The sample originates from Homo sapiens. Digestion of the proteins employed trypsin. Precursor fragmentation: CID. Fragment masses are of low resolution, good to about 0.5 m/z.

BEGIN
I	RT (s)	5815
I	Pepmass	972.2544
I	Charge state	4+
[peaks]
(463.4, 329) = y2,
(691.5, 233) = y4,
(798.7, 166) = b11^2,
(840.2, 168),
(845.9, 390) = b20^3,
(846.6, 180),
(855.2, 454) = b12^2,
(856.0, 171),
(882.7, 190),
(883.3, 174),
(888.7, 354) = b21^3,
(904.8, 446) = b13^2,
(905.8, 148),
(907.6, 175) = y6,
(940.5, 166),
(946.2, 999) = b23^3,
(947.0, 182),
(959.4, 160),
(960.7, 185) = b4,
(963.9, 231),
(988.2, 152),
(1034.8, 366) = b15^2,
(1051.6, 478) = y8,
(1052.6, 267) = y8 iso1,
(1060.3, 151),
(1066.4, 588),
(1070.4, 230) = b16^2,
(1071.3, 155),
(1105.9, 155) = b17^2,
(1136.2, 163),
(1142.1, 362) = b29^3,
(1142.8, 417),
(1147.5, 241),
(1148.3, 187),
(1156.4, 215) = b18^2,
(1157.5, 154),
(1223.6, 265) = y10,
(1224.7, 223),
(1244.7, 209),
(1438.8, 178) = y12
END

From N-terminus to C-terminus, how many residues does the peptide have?
Its length is 31 residues.

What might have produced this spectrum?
{"(+229.16)-LEMK(+229.16)PGPQAQGLVMEAATHSQGDGSTDLDSK(+229.16)": "99%"}